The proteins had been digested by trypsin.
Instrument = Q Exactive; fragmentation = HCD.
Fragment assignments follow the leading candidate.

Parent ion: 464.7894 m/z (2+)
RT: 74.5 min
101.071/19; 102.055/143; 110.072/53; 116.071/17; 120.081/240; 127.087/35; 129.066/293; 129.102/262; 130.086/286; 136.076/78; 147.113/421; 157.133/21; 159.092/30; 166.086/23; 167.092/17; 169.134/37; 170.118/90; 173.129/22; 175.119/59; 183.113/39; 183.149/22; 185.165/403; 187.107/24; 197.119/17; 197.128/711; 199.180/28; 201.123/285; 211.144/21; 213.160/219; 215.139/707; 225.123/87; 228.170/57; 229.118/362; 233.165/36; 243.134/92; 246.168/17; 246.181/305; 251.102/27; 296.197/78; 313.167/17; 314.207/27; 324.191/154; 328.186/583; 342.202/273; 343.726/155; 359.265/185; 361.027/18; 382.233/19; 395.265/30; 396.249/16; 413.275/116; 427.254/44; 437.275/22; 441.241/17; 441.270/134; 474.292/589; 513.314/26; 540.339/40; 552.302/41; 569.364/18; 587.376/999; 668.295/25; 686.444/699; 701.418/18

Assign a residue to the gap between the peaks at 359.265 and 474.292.
Observed 115.027, residue mass 115.027, matched to aspartate (D).

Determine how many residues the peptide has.
Its length is 8 residues.

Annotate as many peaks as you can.
147.113 [y1], 246.181 [y2], 359.265 [y3], 474.292 [y4], 587.376 [y5], 686.444 [y6], 343.726 [y6++], 243.134 [b2], 342.202 [b3], 129.102 [y1-H2O], 130.086 [y1-NH3], 228.170 [y2-H2O], 569.364 [y5-H2O], 225.123 [b2-H2O], 324.191 [b3-H2O], 437.275 [b4-H2O], 552.302 [b5-H2O], 102.055 [a1], 215.139 [a2], 314.207 [a3], 185.165 [internal IV-CO], 201.123 [internal LD-CO], 213.160 [internal IV], 229.118 [internal LD], 328.186 [internal VLD], 441.270 [internal IVLD]

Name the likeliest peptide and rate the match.
EIVLDLVK
Estimated probability: 0.99